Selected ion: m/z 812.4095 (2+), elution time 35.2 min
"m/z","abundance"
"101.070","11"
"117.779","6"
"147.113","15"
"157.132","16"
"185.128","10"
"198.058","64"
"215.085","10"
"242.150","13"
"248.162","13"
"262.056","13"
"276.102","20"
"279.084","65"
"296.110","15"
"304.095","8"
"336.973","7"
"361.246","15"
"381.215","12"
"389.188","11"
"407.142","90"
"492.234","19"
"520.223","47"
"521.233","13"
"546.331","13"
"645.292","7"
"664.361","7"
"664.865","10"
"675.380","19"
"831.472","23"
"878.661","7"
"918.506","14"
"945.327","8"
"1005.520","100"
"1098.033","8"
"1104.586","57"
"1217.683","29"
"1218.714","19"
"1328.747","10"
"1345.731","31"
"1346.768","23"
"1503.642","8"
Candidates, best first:
1. MM[Oxidation]QLVSSGVENALTK: 0.75
2. M[Oxidation]MQLVSSGVENALTK: 0.20
The fragments leave the site open.
Source protein: Perilipin-2 (PLIN2, Q99541); Location: 168-182; Organism: Homo sapiens
Fragment annotation (first sequence): y1 (147.113); y2 (248.162); y3 (361.246); y5 (546.331); y6 (675.380); y8 (831.472); y9 (918.506); y10 (1005.520); y11 (1104.586); y12 (1217.683); y13 (1345.731); b2 (279.084); b3 (407.142); b4 (520.223); y13-18^2 (664.361); y13-17^2 (664.865); b2-64 (215.085); a4 (492.234); internal AL-28 (157.132); internal AL (185.128); internal QL (242.150); internal M[Oxidation]Q (276.102); internal M[Oxidation]QL (389.188); imm(Q) (101.070)

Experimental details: Sample source (organism): Homo sapiens. Digestion enzyme: trypsin. Dissociation method: HCD.